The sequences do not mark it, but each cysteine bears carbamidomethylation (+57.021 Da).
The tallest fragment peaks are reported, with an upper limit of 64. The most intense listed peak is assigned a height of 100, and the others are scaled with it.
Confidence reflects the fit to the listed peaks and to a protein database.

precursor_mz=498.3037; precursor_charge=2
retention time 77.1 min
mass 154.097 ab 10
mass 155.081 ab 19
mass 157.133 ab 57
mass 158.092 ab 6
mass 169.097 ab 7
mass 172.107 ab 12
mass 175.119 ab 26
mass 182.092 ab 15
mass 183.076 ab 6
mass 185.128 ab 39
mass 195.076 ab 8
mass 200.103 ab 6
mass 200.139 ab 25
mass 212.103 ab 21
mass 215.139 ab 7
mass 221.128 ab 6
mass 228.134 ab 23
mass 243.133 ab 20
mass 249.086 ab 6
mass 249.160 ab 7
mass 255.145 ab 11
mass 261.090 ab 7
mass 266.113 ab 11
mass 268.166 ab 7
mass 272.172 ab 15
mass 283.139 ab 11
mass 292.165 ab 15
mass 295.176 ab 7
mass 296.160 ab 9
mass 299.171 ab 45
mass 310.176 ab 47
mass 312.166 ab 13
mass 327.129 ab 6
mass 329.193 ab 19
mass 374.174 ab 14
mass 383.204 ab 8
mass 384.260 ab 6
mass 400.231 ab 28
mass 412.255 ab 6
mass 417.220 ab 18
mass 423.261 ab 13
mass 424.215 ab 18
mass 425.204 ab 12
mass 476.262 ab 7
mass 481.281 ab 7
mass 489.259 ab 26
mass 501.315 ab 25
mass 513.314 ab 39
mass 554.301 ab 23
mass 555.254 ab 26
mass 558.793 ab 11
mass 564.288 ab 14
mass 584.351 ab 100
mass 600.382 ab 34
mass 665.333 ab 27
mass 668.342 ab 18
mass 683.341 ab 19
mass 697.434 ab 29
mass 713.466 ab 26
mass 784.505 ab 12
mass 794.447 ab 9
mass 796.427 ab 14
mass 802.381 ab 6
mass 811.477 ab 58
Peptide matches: {"ALNIALAGPR": "99%"}
Formula: C44H78N14O12
Taxon: Ruegeria pomeroyi
Precursor neutral mass: 994.593 Da
Fragment assignments:
m/z 155.081: internal GP
m/z 157.133: a2
m/z 158.092: y1-17
m/z 175.119: y1
m/z 185.128: b2
m/z 200.139: internal LN-28
m/z 228.134: internal LN
m/z 255.145: y2-17
m/z 272.172: y2
m/z 299.171: b3
m/z 312.166: y3-17
m/z 329.193: y3
m/z 383.204: y4-17
m/z 384.260: a4
m/z 400.231: y4
m/z 412.255: b4
m/z 513.314: y5
m/z 584.351: y6
m/z 697.434: y7
m/z 794.447: y8-17
m/z 811.477: y8
Further peaks fit a co-eluting peptide: QALEMLYK (2+), giving b2 200.103, y2 310.176, y3 423.261, y4 554.301, y5 683.341, y6 796.427

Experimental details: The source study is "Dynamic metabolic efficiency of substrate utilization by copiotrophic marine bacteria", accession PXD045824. Species in the dataset: Alteromonas macleodii and Ruegeria pomeroyi DSS-3. Experimental condition: strain: DSS-3; material: cells; medium: acetate. The proteins underwent trypsin digestion. Recorded on Orbitrap Fusion.